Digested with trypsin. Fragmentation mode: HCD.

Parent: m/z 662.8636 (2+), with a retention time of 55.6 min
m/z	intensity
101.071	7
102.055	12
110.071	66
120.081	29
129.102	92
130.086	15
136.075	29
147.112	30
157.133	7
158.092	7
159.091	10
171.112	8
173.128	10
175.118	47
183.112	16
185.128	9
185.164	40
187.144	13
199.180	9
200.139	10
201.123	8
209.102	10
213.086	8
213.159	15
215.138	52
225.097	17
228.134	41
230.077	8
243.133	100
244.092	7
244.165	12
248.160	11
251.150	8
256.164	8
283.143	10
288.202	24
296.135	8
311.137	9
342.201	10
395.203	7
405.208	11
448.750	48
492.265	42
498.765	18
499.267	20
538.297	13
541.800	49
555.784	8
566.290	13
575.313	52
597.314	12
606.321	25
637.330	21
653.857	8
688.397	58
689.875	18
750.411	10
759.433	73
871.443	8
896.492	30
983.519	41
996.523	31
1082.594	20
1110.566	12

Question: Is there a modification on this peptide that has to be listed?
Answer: No modification to report.

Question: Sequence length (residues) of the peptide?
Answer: Residue count: 12.

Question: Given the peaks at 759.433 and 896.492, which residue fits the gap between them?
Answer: The interval measures 137.059 and matches histidine (H), residue mass 137.059.

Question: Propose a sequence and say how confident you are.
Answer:
1. IEVSHALGLTER (0.99)

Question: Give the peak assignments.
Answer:
| m/z | ion |
|---|---|
| 102.06 | immonium E |
| 110.07 | immonium H |
| 157.13 | internal AL-CO |
| 158.09 | y(1)-NH3 |
| 171.11 | internal LG |
| 175.12 | y(1) |
| 185.13 | internal AL |
| 209.10 | internal HA |
| 215.14 | a(2) |
| 225.10 | internal SH |
| 243.13 | b(2) |
| 296.14 | internal SHA |
| 342.20 | b(3) |
| 395.20 | internal VSHA |
| 405.21 | y(3) |
| 448.75 | y(8)^2 |
| 492.27 | y(9)^2 |
| 538.30 | a(5) |
| 541.80 | y(10)^2 |
| 566.29 | b(5) |
| 575.31 | y(5) |
| 597.31 | y(11)-H2O^2 |
| 606.32 | y(11)^2 |
| 637.33 | b(6) |
| 653.86 | precursor-H2O^2 |
| 688.40 | y(6) |
| 750.41 | b(7) |
| 759.43 | y(7) |
| 896.49 | y(8) |
| 983.52 | y(9) |
| 1082.59 | y(10) |

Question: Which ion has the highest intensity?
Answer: m/z: 243.133 | Ion: b(2) | Description: the first 2 residues (IE), charge 1+

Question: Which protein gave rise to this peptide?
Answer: Homeobox protein Hox-C8 (HOXC8, P31273), residues 180 to 191; number of other genes with the same peptide: 1.

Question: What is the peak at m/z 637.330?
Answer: Ion b(6) is the peak at m/z 637.330: the first 6 residues (IEVSHA), charge 1+.